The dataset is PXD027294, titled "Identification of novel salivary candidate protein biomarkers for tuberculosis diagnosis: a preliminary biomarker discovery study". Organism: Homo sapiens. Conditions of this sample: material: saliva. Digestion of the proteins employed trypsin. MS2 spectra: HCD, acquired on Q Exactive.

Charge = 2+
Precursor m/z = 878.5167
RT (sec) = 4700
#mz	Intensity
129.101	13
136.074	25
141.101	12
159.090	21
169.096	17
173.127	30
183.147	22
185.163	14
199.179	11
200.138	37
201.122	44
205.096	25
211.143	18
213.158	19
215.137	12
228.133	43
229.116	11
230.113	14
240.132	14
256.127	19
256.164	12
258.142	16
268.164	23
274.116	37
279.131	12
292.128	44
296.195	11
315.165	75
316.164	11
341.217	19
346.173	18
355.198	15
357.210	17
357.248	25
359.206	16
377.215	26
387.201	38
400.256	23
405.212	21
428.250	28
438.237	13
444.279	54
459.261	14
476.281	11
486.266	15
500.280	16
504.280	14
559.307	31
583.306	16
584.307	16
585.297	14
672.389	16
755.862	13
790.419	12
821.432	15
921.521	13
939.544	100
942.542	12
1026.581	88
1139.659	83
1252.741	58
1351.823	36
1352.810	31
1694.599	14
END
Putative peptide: FGSIVLLSPAVIDSPLK
Match probability: 99%
Mods: none
Chemical formula: C83H138N18O23
Intensity explained: 65%
Bonds covered: 11 of 16
Protein's organism: Homo sapiens
Order not shown by the fragments: F1-G2, P9-V11, P15-K17
Peak annotations: 357.248 is y3, 444.279 is y4, 559.307 is y5, 672.389 is y6, 939.544 is y9, 1026.581 is y10, 1139.659 is y11, 1252.741 is y12, 1351.823 is y13, 205.096 is b2, 292.128 is b3, 405.212 is b4, 504.280 is b5, 129.101 is y1-H2O, 274.116 is b3-H2O, 387.201 is b4-H2O, 486.266 is b5-H2O, 377.215 is a4, 476.281 is a5, 141.101 is internal PA-CO, 169.096 is internal PA, 173.127 is internal SI-CO, 183.147 is internal PL-CO, 185.163 is internal IV-CO, 201.122 is internal SI, 211.143 is internal PL, 213.158 is internal IV, 229.116 is internal ID, 240.132 is internal GSI-H2O, 256.127 is internal SPA, 258.142 is internal GSI, 268.164 is internal PAV, 355.198 is internal SPAV, 357.210 is internal GSIV, 583.306 is internal PAVIDS